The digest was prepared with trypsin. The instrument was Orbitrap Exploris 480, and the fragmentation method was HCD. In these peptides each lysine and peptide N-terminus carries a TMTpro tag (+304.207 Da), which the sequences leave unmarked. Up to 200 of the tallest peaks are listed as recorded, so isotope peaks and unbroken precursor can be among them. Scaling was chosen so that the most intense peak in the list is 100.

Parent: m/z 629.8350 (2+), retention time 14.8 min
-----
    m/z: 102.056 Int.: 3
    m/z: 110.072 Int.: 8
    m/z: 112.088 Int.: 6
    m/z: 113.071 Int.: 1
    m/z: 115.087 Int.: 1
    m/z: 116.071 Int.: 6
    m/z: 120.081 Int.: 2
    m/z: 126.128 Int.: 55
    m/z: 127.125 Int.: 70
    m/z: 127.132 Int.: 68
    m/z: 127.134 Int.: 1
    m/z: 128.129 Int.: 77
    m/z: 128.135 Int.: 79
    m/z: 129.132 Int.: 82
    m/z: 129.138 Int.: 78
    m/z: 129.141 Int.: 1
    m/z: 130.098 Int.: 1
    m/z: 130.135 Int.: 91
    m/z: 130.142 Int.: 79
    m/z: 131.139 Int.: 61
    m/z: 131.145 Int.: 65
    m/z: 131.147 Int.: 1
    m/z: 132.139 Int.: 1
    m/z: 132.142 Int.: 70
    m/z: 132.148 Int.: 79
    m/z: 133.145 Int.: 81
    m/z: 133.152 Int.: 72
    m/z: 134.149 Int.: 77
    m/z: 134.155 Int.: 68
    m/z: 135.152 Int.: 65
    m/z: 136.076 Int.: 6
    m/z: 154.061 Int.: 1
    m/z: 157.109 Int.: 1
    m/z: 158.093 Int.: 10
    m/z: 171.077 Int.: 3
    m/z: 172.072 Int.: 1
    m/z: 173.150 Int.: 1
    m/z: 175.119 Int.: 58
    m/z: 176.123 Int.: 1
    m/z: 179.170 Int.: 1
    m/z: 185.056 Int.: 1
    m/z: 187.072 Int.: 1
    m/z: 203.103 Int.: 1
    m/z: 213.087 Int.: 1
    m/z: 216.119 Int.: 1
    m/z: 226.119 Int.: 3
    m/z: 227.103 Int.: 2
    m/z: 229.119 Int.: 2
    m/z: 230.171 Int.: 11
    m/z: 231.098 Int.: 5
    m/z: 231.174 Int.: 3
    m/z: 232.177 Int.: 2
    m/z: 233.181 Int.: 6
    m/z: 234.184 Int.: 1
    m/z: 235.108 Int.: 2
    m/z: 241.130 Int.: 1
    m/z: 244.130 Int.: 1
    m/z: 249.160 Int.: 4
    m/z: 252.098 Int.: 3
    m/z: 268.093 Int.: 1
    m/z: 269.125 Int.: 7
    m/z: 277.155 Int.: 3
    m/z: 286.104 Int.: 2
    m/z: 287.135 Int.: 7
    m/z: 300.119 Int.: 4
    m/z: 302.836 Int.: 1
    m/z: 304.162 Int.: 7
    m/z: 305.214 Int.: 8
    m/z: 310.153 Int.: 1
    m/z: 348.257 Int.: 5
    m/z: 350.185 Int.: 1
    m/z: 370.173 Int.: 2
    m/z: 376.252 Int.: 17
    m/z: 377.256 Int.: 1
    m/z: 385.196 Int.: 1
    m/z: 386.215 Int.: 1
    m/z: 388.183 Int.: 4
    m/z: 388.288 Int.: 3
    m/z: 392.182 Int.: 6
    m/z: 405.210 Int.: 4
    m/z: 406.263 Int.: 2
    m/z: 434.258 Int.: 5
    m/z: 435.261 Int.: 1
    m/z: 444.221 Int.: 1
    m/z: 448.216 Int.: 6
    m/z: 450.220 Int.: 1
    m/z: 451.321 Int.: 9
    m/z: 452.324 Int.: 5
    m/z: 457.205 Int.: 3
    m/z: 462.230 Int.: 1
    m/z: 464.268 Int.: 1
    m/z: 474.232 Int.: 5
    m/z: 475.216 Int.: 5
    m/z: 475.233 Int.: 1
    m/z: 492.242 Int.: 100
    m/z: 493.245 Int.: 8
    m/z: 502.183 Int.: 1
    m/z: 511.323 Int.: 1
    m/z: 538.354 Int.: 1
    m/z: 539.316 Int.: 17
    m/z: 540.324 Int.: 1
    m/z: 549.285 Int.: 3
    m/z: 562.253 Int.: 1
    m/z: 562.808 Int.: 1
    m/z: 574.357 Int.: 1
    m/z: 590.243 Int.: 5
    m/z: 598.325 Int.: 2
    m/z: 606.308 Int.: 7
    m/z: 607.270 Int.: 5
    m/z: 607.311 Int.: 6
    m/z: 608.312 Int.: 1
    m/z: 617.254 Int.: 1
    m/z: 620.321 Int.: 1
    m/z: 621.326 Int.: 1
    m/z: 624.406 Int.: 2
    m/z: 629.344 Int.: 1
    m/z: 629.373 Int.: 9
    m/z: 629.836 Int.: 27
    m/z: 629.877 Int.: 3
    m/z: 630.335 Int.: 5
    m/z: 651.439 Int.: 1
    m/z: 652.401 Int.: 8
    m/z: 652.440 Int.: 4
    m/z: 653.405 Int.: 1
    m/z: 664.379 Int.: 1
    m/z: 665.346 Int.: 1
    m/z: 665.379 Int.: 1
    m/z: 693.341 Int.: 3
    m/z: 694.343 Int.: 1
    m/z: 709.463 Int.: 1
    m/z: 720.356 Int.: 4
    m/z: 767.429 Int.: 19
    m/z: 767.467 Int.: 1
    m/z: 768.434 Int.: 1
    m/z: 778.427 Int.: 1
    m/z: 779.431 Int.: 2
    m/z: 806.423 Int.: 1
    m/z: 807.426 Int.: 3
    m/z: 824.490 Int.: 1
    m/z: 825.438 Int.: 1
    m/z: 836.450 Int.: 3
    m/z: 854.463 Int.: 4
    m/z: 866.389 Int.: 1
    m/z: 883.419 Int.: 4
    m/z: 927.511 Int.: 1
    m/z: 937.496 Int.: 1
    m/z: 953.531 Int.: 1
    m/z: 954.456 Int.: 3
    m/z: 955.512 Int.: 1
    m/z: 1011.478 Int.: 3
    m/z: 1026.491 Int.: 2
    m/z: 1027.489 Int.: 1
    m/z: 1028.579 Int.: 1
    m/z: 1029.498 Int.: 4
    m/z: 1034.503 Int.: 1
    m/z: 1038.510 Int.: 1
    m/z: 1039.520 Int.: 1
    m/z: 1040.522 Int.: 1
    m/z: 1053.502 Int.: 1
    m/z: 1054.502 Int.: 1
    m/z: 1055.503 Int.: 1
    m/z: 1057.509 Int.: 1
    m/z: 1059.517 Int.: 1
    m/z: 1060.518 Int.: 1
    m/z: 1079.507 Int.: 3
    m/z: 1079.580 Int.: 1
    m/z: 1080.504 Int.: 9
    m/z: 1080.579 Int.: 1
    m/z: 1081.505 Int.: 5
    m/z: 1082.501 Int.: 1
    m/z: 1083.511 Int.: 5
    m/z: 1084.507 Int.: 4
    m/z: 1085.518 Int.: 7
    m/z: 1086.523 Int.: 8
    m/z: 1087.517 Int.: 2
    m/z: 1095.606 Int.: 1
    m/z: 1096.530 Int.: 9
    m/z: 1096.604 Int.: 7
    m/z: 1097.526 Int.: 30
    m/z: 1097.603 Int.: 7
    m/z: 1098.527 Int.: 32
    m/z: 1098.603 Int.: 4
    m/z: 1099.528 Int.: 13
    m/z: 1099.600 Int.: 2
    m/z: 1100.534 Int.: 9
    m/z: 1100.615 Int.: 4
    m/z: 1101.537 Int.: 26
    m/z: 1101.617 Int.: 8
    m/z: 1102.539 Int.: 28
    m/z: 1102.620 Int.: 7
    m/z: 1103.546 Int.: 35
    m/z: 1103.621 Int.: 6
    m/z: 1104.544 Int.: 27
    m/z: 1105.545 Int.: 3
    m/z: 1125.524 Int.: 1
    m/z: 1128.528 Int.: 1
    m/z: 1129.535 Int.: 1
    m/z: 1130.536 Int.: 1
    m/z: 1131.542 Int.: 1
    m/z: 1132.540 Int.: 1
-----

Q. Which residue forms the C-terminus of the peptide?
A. The residue is arginine (R).

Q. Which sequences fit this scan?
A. AYLDSTER, probability 0.99

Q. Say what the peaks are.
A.
m/z 175.12: y1
m/z 304.16: y2
m/z 405.21: y3
m/z 492.24: y4
m/z 607.27: y5
m/z 720.36: y6
m/z 883.42: y7
m/z 376.25: b1
m/z 539.32: b2
m/z 652.40: b3
m/z 767.43: b4
m/z 854.46: b5
m/z 955.51: b6
m/z 157.11: y1-H2O
m/z 158.09: y1-NH3
m/z 287.14: y2-NH3
m/z 388.18: y3-NH3
m/z 474.23: y4-H2O
m/z 475.22: y4-NH3
m/z 590.24: y5-NH3
m/z 866.39: y7-NH3
m/z 836.45: b5-H2O
m/z 937.50: b6-H2O
m/z 348.26: a1
m/z 511.32: a2
m/z 624.41: a3
m/z 927.51: a6
m/z 629.84: precursor++
m/z 203.10: int TE-CO
m/z 213.09: int TE-H2O
m/z 229.12: int LD
m/z 231.10: int TE
m/z 249.16: int YL-CO
m/z 277.16: int YL
m/z 392.18: int YLD
m/z 102.06: E immonium
m/z 112.09: R-NH3 immonium
m/z 136.08: Y immonium
m/z 305.21: whole tag
m/z 126.13: reporter ion
m/z 127.13: reporter ion
m/z 127.13: reporter ion
m/z 127.13: reporter ion
m/z 128.13: reporter ion
m/z 128.14: reporter ion
m/z 129.13: reporter ion
m/z 129.14: reporter ion
m/z 129.14: reporter ion
m/z 130.14: reporter ion
m/z 130.14: reporter ion
m/z 131.14: reporter ion
m/z 131.15: reporter ion
m/z 131.15: reporter ion
m/z 132.14: reporter ion
m/z 132.14: reporter ion
m/z 132.15: reporter ion
m/z 133.15: reporter ion
m/z 133.15: reporter ion
m/z 134.15: reporter ion
m/z 134.16: reporter ion
m/z 135.15: reporter ion
m/z 176.12: y1 isotope
m/z 377.26: b1 isotope
m/z 475.23: y4-H2O isotope
m/z 493.25: y4 isotope
m/z 540.32: b2 isotope
m/z 630.34: precursor++ isotope
m/z 653.41: b3 isotope
m/z 768.43: b4 isotope

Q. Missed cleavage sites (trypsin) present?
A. None.

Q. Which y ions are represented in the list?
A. y1, y2, y3, y4, y5, y6 and y7.